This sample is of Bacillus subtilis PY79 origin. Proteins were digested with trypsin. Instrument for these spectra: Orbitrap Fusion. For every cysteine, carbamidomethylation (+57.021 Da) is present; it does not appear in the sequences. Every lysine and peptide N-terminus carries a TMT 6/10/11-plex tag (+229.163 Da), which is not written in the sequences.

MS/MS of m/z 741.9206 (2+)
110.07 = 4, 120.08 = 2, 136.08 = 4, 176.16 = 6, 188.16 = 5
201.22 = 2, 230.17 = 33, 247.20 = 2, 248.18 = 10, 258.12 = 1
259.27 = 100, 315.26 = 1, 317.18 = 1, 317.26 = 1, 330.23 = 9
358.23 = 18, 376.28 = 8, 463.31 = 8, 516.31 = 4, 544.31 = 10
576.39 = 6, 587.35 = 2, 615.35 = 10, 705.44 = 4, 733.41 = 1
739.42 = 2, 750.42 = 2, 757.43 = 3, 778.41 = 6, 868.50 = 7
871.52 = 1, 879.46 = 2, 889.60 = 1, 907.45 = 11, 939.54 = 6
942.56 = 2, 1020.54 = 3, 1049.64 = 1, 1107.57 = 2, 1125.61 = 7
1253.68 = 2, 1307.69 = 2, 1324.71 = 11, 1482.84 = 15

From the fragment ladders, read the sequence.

Neutral precursor mass: 1481.827 Da, from m/z 741.9206 at charge 2+.

y series read C-terminus first; origin at water plus a proton (19.018):
y1 376.28: +357.26 = K(+229.16)
y2 463.31: +87.03 = S
y3 576.39: +113.08 = L/I
y4 705.44: +129.05 = E
y5 868.50: +163.06 = Y
y6 939.54: +71.04 = A
y7 1125.61: +186.07 = W
Subtracting the last y ion from MH+: 357.22 = Q with the terminal +229.16

b fragments, read from the N-terminus, starting with one proton (1.007):
b1 358.23: +357.22 = Q with the terminal +229.16
b2 544.31: +186.08 = W
b3 615.35: +71.04 = A
b4 778.41: +163.06 = Y
b5 907.45: +129.04 = E
b6 1020.54: +113.09 = L/I
b7 1107.57: +87.03 = S
Step from the last b ion to MH+ less water: 357.25 = K(+229.16)

Matched to QWAYELSK, 1481.828 Da calc. The mass differences alone cannot distinguish L from I.

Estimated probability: 99%
Fragment assignments: {"immonium Y": 136.08, "cleaved tag": 230.17, "a(1)": 330.23, "b(1)": 358.23, "y(1)": 376.28, "y(2)": 463.31, "a(2)": 516.31, "b(2)": 544.31, "y(3)": 576.39, "a(3)": 587.35, "b(3)": 615.35, "y(4)": 705.44, "precursor-NH3²⁺": 733.41, "a(4)": 750.42, "b(4)": 778.41, "y(5)": 868.50, "a(5)": 879.46, "b(5)": 907.45, "y(6)": 939.54, "b(6)": 1020.54, "b(7)": 1107.57, "y(7)": 1125.61, "precursor": 1482.84}